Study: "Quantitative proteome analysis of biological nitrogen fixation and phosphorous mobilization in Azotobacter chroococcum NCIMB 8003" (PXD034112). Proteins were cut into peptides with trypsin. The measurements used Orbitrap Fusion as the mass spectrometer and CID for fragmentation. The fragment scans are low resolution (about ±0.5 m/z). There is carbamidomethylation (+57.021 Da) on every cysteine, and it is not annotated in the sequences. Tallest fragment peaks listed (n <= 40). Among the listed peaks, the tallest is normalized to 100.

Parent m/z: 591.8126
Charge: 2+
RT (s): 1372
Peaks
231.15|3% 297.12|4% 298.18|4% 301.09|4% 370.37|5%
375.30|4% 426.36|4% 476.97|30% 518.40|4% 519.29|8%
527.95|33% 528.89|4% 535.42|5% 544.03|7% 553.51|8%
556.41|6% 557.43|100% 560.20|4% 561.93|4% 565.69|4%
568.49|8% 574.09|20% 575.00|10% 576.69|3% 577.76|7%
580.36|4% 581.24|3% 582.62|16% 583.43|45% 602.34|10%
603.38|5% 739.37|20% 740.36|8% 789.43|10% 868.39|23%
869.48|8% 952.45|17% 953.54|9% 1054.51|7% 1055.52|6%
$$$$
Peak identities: 375.30 -> y3 +AER, 602.34 -> y5 +NL, 739.37 -> y6 +H, 370.37 -> y6^2+, 868.39 -> y7 +E, 1054.51 -> y8 +W, 527.95 -> y8^2+, 297.12 -> b2-18, 582.62 -> precursor-18^2+, 603.38 -> y5 isotope, 740.36 -> y6 isotope, 869.48 -> y7 isotope, 1055.52 -> y8 isotope
Putative peptide: KWEHNLAER
Match confidence: confident, 99%
PTMs: none | Monoisotopic mass: 1181.5942 Da | Precursor mass error: +13.9 ppm | Matched intensity: 31%